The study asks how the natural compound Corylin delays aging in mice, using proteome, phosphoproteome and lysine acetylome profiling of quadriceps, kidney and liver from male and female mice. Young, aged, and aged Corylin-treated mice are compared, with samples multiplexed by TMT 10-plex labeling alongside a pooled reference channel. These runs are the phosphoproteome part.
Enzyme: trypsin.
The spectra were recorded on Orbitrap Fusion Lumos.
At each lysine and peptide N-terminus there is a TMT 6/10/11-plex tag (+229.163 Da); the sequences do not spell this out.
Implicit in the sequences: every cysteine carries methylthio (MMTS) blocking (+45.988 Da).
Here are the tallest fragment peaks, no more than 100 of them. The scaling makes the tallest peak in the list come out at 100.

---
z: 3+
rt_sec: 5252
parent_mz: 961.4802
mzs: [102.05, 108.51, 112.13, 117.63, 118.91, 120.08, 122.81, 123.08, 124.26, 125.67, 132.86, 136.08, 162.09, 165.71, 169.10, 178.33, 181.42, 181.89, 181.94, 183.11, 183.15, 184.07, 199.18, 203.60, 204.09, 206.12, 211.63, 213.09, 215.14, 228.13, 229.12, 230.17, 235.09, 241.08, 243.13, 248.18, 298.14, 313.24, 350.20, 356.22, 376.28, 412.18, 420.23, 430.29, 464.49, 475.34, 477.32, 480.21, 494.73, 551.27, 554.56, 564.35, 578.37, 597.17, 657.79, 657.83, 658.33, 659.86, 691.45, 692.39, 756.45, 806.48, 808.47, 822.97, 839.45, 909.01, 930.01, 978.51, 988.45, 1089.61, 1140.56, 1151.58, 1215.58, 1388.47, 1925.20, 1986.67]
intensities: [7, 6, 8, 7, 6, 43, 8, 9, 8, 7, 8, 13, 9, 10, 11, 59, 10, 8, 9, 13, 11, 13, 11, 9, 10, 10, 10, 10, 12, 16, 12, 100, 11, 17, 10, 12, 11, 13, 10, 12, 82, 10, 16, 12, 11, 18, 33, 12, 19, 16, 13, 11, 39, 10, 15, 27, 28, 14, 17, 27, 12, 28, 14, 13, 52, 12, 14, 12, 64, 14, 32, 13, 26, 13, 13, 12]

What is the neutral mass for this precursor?
The value is 2881.419 Da, the product of (m/z − 1.00728) and 3.

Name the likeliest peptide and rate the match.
{"M(+15.99)TTLFCINVLSEVCGQDITTK": "high"}

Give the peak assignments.
immonium E (102.05), immonium F (120.08), tag ion (230.17), y1 (376.28), y2 (477.32), y3 (578.37), y4 (691.45), b4 (692.39), y5 (806.48), b5 (839.45), b6 (988.45), y8 (1140.56), b8-64 (1151.58), b8 (1215.58)

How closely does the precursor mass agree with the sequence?
Calculation gives m/z 961.4797, hence an error of +0.5 ppm.

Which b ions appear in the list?
b4, b5, b6 and b8.

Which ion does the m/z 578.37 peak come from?
m/z 578.37 = y3; the last 3 residues (TTK), charge 1+.